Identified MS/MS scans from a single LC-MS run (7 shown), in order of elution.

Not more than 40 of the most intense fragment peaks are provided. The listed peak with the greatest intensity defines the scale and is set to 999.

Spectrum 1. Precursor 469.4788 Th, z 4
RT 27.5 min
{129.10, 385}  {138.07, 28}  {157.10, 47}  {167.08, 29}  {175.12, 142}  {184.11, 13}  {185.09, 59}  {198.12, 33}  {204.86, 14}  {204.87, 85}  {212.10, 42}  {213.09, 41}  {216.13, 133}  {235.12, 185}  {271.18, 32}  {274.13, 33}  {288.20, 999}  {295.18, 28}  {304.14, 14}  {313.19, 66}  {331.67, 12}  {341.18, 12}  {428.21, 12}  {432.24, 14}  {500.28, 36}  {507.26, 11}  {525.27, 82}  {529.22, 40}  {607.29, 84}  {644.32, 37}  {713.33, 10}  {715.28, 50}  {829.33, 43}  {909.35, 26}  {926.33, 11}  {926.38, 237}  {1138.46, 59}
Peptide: HPSKPDPNGEC(cam)RPDIR
How sure: 0.90
Modified residues: carbamidomethylation on C11 | Mass error: +0.4 ppm | Matched intensity: 69% | Bonds covered: 6 of 15 | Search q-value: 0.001 | Stretches of unproven order: H1-P2, S3-K4, P5-D6, P7-R12, P13-D14
Ion assignments:
{129.10, 385}[unassigned]  {138.07, 28}[unassigned]  {157.10, 47}[int. PS-CO]  {167.08, 29}[int. PS-H2O]  {175.12, 142}[y1]  {184.11, 13}[int. PN-CO]  {185.09, 59}[int. PS]  {198.12, 33}[int. SK-H2O]  {204.86, 14}[unassigned]  {204.87, 85}[unassigned]  {212.10, 42}[int. PN]  {213.09, 41}[int. PD]  {216.13, 133}[int. SK]  {235.12, 185}[b2]  {271.18, 32}[y2-NH3]  {274.13, 33}[unassigned]  {288.20, 999}[y2]  {295.18, 28}[int. PSK-H2O]  {304.14, 14}[b3-H2O]  {313.19, 66}[int. PSK]  {331.67, 12}[b6²⁺]  {341.18, 12}[int. KPD]  {428.21, 12}[int. SKPD]  {432.24, 14}[b4-H2O]  {500.28, 36}[y4]  {507.26, 11}[unassigned]  {525.27, 82}[int. PSKPD]  {529.22, 40}[int. C(cam)RPD]  {607.29, 84}[y10²⁺]  {644.32, 37}[b6-H2O]  {713.33, 10}[y12²⁺]  {715.28, 50}[unassigned]  {829.33, 43}[unassigned]  {909.35, 26}[unassigned]  {926.33, 11}[unassigned]  {926.38, 237}[unassigned]  {1138.46, 59}[unassigned]

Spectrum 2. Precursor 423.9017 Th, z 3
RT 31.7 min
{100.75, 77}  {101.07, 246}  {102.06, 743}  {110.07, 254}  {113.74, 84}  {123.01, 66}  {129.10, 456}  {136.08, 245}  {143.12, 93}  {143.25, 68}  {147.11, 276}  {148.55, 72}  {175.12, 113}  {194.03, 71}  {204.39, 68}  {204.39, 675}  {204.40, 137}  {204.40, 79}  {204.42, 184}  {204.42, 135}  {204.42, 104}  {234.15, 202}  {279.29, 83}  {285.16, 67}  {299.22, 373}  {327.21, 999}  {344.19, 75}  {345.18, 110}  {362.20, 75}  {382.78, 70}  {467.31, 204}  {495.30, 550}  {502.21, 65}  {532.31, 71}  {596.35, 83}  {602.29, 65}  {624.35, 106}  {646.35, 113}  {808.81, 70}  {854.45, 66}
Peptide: RGIPAENGIQSK
How sure: 0.99
Modified residues: none | Mass error: -0.3 ppm | Matched intensity: 62% | Bonds covered: 7 of 11 | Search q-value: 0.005 | Stretches of unproven order: R1-I3, P4-A5, G8-I9
Ion assignments:
{100.75, 77}[unassigned]  {101.07, 246}[imm(Q)]  {102.06, 743}[imm(E)]  {110.07, 254}[unassigned]  {113.74, 84}[unassigned]  {123.01, 66}[unassigned]  {129.10, 456}[y1-H2O]  {136.08, 245}[unassigned]  {143.12, 93}[unassigned]  {143.25, 68}[unassigned]  {147.11, 276}[y1]  {148.55, 72}[unassigned]  {175.12, 113}[unassigned]  {194.03, 71}[unassigned]  {204.39, 68}[unassigned]  {204.39, 675}[unassigned]  {204.40, 137}[unassigned]  {204.40, 79}[unassigned]  {204.42, 184}[unassigned]  {204.42, 135}[unassigned]  {204.42, 104}[unassigned]  {234.15, 202}[y2]  {279.29, 83}[unassigned]  {285.16, 67}[int. NGI]  {299.22, 373}[a3]  {327.21, 999}[b3]  {344.19, 75}[y3-H2O]  {345.18, 110}[y3-NH3]  {362.20, 75}[y3]  {382.78, 70}[unassigned]  {467.31, 204}[a5]  {495.30, 550}[b5]  {502.21, 65}[unassigned]  {532.31, 71}[y5]  {596.35, 83}[a6]  {602.29, 65}[unassigned]  {624.35, 106}[b6]  {646.35, 113}[y6]  {808.81, 70}[unassigned]  {854.45, 66}[unassigned]

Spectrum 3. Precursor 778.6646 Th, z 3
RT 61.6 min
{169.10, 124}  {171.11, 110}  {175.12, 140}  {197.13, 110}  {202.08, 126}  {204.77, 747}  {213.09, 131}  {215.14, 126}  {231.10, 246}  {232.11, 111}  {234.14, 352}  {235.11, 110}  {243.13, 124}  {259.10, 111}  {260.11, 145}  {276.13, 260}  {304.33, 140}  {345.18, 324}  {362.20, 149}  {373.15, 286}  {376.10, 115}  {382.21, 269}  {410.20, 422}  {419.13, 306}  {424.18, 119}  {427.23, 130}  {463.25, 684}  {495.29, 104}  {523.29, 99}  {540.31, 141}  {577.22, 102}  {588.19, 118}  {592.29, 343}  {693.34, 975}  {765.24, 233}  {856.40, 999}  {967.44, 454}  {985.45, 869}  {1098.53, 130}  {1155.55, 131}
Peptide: SGNC(cam)WC(cam)VSNNGLEYTETQSK
How sure: 0.99
Modified residues: carbamidomethylation on C4 and carbamidomethylation on C6 | Mass error: +1.3 ppm | Matched intensity: 71% | Bonds covered: 12 of 19 | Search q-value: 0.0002 | Stretches of unproven order: S1-N3, W5-C6, V7-N10, S19-K20
Ion assignments:
{169.10, 124}[unassigned]  {171.11, 110}[int. GL]  {175.12, 140}[unassigned]  {197.13, 110}[unassigned]  {202.08, 126}[int. SN]  {204.77, 747}[unassigned]  {213.09, 131}[int. TE-H2O]  {215.14, 126}[int. LE-CO]  {231.10, 246}[int. TE]  {232.11, 111}[int. C(cam)V-CO]  {234.14, 352}[y2]  {235.11, 110}[unassigned]  {243.13, 124}[int. LE]  {259.10, 111}[b3]  {260.11, 145}[int. C(cam)V]  {276.13, 260}[unassigned]  {304.33, 140}[unassigned]  {345.18, 324}[y3-NH3]  {362.20, 149}[y3]  {373.15, 286}[int. SNNG]  {376.10, 115}[unassigned]  {382.21, 269}[unassigned]  {410.20, 422}[unassigned]  {419.13, 306}[b4]  {424.18, 119}[unassigned]  {427.23, 130}[unassigned]  {463.25, 684}[y4]  {495.29, 104}[unassigned]  {523.29, 99}[unassigned]  {540.31, 141}[unassigned]  {577.22, 102}[unassigned]  {588.19, 118}[b5-NH3]  {592.29, 343}[y5]  {693.34, 975}[y6]  {765.24, 233}[b6]  {856.40, 999}[y7]  {967.44, 454}[y8-H2O]  {985.45, 869}[y8]  {1098.53, 130}[y9]  {1155.55, 131}[y10]

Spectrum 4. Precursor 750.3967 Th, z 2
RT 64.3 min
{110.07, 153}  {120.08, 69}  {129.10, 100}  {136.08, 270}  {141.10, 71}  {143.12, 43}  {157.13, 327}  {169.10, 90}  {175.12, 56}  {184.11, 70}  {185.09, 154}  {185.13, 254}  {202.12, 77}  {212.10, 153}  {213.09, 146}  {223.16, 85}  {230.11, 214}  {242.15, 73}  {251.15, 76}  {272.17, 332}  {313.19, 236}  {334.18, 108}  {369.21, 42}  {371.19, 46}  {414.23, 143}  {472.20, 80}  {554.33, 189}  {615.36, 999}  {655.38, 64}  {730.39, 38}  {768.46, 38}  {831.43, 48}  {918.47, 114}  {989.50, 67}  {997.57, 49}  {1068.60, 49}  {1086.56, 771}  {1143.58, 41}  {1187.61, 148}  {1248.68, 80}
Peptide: ALQTPASTDPFVPR
How sure: 0.99
Modified residues: none | Mass error: +0.6 ppm | Matched intensity: 76% | Bonds covered: 10 of 13 | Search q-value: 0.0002 | Stretches of unproven order: A1-L2, P10-V12
Ion assignments:
{110.07, 153}[unassigned]  {120.08, 69}[imm(F)]  {129.10, 100}[unassigned]  {136.08, 270}[unassigned]  {141.10, 71}[int. PA-CO]  {143.12, 43}[unassigned]  {157.13, 327}[a2]  {169.10, 90}[int. PA]  {175.12, 56}[y1]  {184.11, 70}[unassigned]  {185.09, 154}[int. DP-CO]  {185.13, 254}[b2]  {202.12, 77}[int. QT-CO]  {212.10, 153}[int. QT-H2O]  {213.09, 146}[int. DP]  {223.16, 85}[unassigned]  {230.11, 214}[int. QT]  {242.15, 73}[int. LQ]  {251.15, 76}[unassigned]  {272.17, 332}[y2]  {313.19, 236}[b3]  {334.18, 108}[unassigned]  {369.21, 42}[unassigned]  {371.19, 46}[unassigned]  {414.23, 143}[b4]  {472.20, 80}[int. PASTD]  {554.33, 189}[unassigned]  {615.36, 999}[y5]  {655.38, 64}[unassigned]  {730.39, 38}[y6]  {768.46, 38}[unassigned]  {831.43, 48}[y7]  {918.47, 114}[y8]  {989.50, 67}[y9]  {997.57, 49}[unassigned]  {1068.60, 49}[unassigned]  {1086.56, 771}[y10]  {1143.58, 41}[unassigned]  {1187.61, 148}[y11]  {1248.68, 80}[unassigned]

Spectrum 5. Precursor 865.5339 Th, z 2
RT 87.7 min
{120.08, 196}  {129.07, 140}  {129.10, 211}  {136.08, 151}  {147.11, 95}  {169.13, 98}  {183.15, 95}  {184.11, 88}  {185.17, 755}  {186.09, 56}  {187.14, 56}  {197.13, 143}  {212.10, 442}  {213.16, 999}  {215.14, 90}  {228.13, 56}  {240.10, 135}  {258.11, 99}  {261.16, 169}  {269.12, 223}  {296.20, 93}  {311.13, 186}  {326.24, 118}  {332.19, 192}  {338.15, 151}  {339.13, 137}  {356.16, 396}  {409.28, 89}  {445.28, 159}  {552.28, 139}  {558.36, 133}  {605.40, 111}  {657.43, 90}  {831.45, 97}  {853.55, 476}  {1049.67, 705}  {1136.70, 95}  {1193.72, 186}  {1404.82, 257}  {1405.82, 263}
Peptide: VILPNGSPVPVVLLANK
How sure: 0.99
Modified residues: none | Mass error: +1.8 ppm | Matched intensity: 81% | Bonds covered: 12 of 16 | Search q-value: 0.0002 | Stretches of unproven order: V1-I2, P4-N5, P8-V9, P10-V11
Ion assignments:
{120.08, 196}[unassigned]  {129.07, 140}[unassigned]  {129.10, 211}[y1-H2O]  {136.08, 151}[unassigned]  {147.11, 95}[y1]  {169.13, 98}[int. PV-CO]  {183.15, 95}[unassigned]  {184.11, 88}[int. PN-CO]  {185.17, 755}[a2]  {186.09, 56}[int. AN]  {187.14, 56}[unassigned]  {197.13, 143}[int. PV]  {212.10, 442}[int. PN]  {213.16, 999}[b2]  {215.14, 90}[unassigned]  {228.13, 56}[unassigned]  {240.10, 135}[unassigned]  {258.11, 99}[unassigned]  {261.16, 169}[y2]  {269.12, 223}[int. PNG]  {296.20, 93}[int. VPV]  {311.13, 186}[unassigned]  {326.24, 118}[b3]  {332.19, 192}[y3]  {338.15, 151}[unassigned]  {339.13, 137}[unassigned]  {356.16, 396}[int. PNGS]  {409.28, 89}[int. PVVL]  {445.28, 159}[y4]  {552.28, 139}[int. PNGSPV]  {558.36, 133}[y5]  {605.40, 111}[int. PVPVVL]  {657.43, 90}[y6]  {831.45, 97}[unassigned]  {853.55, 476}[y8]  {1049.67, 705}[y10]  {1136.70, 95}[y11]  {1193.72, 186}[y12]  {1404.82, 257}[y14]  {1405.82, 263}[y14 iso1]

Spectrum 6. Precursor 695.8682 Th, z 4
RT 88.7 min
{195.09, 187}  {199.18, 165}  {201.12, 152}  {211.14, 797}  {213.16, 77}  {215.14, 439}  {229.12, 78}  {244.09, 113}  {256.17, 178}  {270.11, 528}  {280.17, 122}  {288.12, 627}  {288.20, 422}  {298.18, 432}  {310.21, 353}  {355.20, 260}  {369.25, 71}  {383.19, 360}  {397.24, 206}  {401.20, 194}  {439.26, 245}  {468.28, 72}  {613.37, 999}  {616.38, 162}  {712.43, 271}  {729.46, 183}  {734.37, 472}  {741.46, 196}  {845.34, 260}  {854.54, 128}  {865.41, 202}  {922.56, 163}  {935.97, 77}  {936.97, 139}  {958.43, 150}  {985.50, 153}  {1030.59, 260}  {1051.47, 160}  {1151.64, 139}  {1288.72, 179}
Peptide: GETLLSPLVMC(cam)GPHGTEFLKPVELR
How sure: 0.90
Modified residues: carbamidomethylation on C11 | Mass error: +1.3 ppm | Matched intensity: 50% | Bonds covered: 9 of 24 | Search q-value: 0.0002 | Stretches of unproven order: G1-T3, L5-L8, M10-H14, G15-F18, P21-E23, L24-R25
Ion assignments:
{195.09, 187}[unassigned]  {199.18, 165}[unassigned]  {201.12, 152}[unassigned]  {211.14, 797}[unassigned]  {213.16, 77}[unassigned]  {215.14, 439}[unassigned]  {229.12, 78}[unassigned]  {244.09, 113}[unassigned]  {256.17, 178}[unassigned]  {270.11, 528}[b3-H2O]  {280.17, 122}[int. LSP-H2O]  {288.12, 627}[b3]  {288.20, 422}[y2]  {298.18, 432}[int. LSP]  {310.21, 353}[int. PLV]  {355.20, 260}[unassigned]  {369.25, 71}[unassigned]  {383.19, 360}[b4-H2O]  {397.24, 206}[int. SPLV]  {401.20, 194}[b4]  {439.26, 245}[int. PVEL]  {468.28, 72}[unassigned]  {613.37, 999}[y5]  {616.38, 162}[unassigned]  {712.43, 271}[unassigned]  {729.46, 183}[unassigned]  {734.37, 472}[unassigned]  {741.46, 196}[y6]  {845.34, 260}[unassigned]  {854.54, 128}[y7]  {865.41, 202}[unassigned]  {922.56, 163}[unassigned]  {935.97, 77}[y16²⁺]  {936.97, 139}[unassigned]  {958.43, 150}[unassigned]  {985.50, 153}[y17²⁺]  {1030.59, 260}[unassigned]  {1051.47, 160}[unassigned]  {1151.64, 139}[unassigned]  {1288.72, 179}[y11]
Probably mixed in: GHYTEGAELVDSVLDVVRK, charge 3, m/z 696.36; its peaks: 195.09 (b2), 616.38 (y5), 729.46 (y6), 845.34 (b8), 958.43 (b9), 1030.59 (y9)

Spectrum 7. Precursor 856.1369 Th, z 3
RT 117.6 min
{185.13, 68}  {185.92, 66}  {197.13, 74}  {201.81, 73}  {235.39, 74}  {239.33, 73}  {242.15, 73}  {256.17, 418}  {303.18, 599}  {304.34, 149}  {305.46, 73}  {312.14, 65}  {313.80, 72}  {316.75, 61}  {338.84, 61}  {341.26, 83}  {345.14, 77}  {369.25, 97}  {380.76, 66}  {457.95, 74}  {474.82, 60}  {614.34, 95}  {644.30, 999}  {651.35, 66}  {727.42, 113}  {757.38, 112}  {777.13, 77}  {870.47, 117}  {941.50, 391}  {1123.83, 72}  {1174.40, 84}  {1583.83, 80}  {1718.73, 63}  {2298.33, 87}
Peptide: AALIMQVLSLTDQQIALLPEDQR
How sure: 0.90
Modified residues: none | Mass error: +2.0 ppm | Matched intensity: 65% | Bonds covered: 8 of 22 | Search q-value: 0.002 | Stretches of unproven order: A1-L3, M5-V7, L8-I15, P19-D21, Q22-R23
Ion assignments:
{185.13, 68}[int. AL]  {185.92, 66}[unassigned]  {197.13, 74}[unassigned]  {201.81, 73}[unassigned]  {235.39, 74}[unassigned]  {239.33, 73}[unassigned]  {242.15, 73}[int. QI]  {256.17, 418}[b3]  {303.18, 599}[y2]  {304.34, 149}[unassigned]  {305.46, 73}[unassigned]  {312.14, 65}[unassigned]  {313.80, 72}[unassigned]  {316.75, 61}[unassigned]  {338.84, 61}[unassigned]  {341.26, 83}[a4]  {345.14, 77}[int. TDQ]  {369.25, 97}[b4]  {380.76, 66}[unassigned]  {457.95, 74}[unassigned]  {474.82, 60}[unassigned]  {614.34, 95}[unassigned]  {644.30, 999}[y5]  {651.35, 66}[unassigned]  {727.42, 113}[b7]  {757.38, 112}[y6]  {777.13, 77}[unassigned]  {870.47, 117}[y7]  {941.50, 391}[y8]  {1123.83, 72}[unassigned]  {1174.40, 84}[unassigned]  {1583.83, 80}[unassigned]  {1718.73, 63}[unassigned]  {2298.33, 87}[unassigned]

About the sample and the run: Enzyme: trypsin. These spectra were measured on Q Exactive.